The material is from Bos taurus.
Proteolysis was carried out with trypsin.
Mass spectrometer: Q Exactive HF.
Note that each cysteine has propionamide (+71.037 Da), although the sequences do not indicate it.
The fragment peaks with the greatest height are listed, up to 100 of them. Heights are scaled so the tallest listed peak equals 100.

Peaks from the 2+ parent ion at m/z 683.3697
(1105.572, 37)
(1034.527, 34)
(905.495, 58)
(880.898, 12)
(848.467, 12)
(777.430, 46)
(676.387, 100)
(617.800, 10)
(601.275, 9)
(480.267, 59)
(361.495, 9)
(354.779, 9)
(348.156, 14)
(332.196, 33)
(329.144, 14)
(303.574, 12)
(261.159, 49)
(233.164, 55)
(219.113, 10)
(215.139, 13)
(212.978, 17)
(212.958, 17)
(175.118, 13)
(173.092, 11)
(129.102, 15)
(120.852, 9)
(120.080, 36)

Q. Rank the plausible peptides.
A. LFAEGATPVPHAR - 99%

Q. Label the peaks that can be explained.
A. 120.080 [Imm-F] | 173.092 [internal AT] | 175.118 [y1] | 219.113 [internal FA] | 233.164 [a2] | 261.159 [b2] | 329.144 [internal AEGA] | 332.196 [b3] | 348.156 [internal FAE] | 480.267 [y4] | 676.387 [y6] | 777.430 [y7] | 848.467 [y8] | 905.495 [y9] | 1034.527 [y10] | 1105.572 [y11]

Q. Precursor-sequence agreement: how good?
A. With a calculated m/z of 683.3673, the error comes to +3.5 ppm.

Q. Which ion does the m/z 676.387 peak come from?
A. At m/z 676.387: y6, corresponding to the last 6 residues (PVPHAR), charge 1+.

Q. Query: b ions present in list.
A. b2 and b3.